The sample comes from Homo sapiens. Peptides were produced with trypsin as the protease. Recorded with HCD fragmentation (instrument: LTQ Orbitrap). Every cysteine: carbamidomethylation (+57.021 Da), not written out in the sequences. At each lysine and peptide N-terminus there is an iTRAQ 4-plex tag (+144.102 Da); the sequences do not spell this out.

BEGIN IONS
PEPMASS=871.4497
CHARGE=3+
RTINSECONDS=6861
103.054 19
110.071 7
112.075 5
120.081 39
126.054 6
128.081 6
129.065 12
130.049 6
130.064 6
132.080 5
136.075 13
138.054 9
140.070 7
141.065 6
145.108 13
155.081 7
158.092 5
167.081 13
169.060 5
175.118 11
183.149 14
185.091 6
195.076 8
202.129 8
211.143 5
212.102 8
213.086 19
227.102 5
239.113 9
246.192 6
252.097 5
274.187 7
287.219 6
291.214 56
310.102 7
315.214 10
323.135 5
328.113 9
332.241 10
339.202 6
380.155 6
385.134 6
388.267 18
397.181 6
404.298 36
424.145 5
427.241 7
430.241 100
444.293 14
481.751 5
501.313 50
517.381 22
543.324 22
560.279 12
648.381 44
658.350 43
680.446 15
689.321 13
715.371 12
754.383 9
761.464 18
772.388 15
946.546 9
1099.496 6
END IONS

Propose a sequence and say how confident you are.
GLDLN[Deamidated]GGPDDPLQQTGQLFGGLVR
Posterior probability: 99%

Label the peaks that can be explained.
175.118 (y1) | 274.187 (y2) | 444.293 (y4) | 501.313 (y5) | 648.381 (y6) | 761.464 (y7) | 946.546 (y9) | 202.129 (b1) | 315.214 (b2) | 430.241 (b3) | 543.324 (b4) | 658.350 (b5) | 715.371 (b6) | 772.388 (b7) | 1099.496 (b10) | 158.092 (y1-NH3) | 754.383 (b7-H2O) | 287.219 (a2) | 155.081 (int(GP)) | 183.149 (int(PL-CO)) | 185.091 (int(PD-CO)) | 211.143 (int(PL)) | 212.102 (int(GGP)) | 213.086 (int(PD)) | 328.113 (int(PDD)) | 339.202 (int(PLQ)) | 385.134 (int(GPDD)) | 120.081 (Imm-F) | 145.108 (cleaved tag)

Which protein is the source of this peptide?
Band 3 anion transport protein (SLC4A1, P02730), residues 361 to 384.

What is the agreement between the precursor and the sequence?
Theoretical m/z 871.4527; mass error -3.5 ppm.

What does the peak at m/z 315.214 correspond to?
The peak at m/z 315.214 is b2: the first 2 residues (GL), charge 1+.